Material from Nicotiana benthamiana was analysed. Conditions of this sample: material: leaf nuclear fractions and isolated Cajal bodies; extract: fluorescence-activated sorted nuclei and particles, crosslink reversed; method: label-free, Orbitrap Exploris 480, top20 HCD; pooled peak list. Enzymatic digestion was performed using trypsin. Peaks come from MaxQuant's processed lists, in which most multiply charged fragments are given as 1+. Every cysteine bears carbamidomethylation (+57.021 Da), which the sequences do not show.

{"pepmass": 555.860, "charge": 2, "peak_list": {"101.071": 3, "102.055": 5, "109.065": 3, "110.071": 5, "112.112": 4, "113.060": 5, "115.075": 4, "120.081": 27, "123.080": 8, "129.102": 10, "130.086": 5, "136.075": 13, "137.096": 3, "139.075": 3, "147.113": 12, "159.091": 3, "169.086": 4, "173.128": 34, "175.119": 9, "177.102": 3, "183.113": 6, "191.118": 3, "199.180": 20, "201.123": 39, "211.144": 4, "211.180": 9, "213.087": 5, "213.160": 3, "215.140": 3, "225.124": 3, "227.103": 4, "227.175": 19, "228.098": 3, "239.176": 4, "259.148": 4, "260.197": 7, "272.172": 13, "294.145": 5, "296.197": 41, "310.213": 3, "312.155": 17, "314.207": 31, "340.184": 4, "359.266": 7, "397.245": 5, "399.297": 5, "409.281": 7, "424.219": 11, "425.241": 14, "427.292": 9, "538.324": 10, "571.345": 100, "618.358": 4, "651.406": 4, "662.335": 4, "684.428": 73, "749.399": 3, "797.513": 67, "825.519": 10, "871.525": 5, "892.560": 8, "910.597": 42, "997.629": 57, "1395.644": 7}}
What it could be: {"ISLLLPDVLK": "99%"}
Elemental formula: C53H95N11O14
Explained intensity: 73%
Cleavages seen: 8 of 9
Measured neutral mass: 1109.705 Da
Stretches of unproven order: P6-D7
Fragment matches:
129.102,y1-H2O
130.086,y1-NH3
147.113,y1
173.128,a2
183.113,b2-H2O
199.180,int(LL-CO)
201.123,b2
211.144,int(LP)
213.087,int(PD)
213.160,int(VL)
227.175,int(LL)
260.197,y2
296.197,b3-H2O
312.155,int(PDV)
314.207,b3
359.266,y3
399.297,a4
409.281,b4-H2O
425.241,int(LPDV)
427.292,b4
571.345,y5
684.428,y6
797.513,y7
910.597,y8
997.629,y9